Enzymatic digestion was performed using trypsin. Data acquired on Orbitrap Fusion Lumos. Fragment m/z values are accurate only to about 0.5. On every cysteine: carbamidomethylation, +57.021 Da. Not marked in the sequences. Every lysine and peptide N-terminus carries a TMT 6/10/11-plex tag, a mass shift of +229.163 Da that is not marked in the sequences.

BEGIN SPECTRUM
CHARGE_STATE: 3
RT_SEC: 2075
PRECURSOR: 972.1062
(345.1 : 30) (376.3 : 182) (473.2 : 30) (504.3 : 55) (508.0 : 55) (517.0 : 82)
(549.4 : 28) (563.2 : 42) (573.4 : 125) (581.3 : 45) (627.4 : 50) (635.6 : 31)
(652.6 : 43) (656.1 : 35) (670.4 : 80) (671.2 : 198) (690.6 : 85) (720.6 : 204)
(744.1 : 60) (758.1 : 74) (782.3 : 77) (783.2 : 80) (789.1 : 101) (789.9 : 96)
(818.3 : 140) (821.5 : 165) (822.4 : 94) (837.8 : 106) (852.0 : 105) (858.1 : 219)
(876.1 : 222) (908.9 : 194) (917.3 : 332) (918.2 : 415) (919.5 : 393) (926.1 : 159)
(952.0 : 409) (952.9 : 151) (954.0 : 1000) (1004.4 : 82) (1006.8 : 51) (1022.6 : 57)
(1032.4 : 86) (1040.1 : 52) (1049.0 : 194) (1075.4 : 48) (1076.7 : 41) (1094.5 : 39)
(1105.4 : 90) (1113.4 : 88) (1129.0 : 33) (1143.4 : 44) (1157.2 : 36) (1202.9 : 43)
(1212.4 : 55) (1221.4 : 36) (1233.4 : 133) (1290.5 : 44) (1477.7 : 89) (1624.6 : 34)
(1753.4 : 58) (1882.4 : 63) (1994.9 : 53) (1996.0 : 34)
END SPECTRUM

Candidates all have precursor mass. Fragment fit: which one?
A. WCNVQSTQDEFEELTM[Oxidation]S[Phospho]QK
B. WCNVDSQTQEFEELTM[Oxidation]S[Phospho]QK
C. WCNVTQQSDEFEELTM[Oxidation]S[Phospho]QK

A, namely WCNVQSTQDEFEELTM[Oxidation]S[Phospho]QK. Series b and y, matched ions: 21 for A, 17 for B and 18 for C.

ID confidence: very high, 99%
Fragment assignments: 919.5: y5, 917.3: b5, 671.2: y3, 1049.0: b15++, 376.3: y1, 821.5: y5-H3PO4, 818.3: y4, 1233.4: b8, 573.4: y3-H3PO4, 789.1: b4, 822.4: y5-H3PO4 isotope, 1105.4: b7, 1477.7: b10, 1113.4: y16++ or b16-H2O++, 1032.4: y6, 517.0: y6++, 1004.4: b6, 670.4: y9-H3PO4++, 504.3: y2, 1040.1: b15-H2O++, 581.3: y7++, 1290.5: y8, 1143.4: y7-H2O, 1157.2: b17-H3PO4++, 1624.6: b11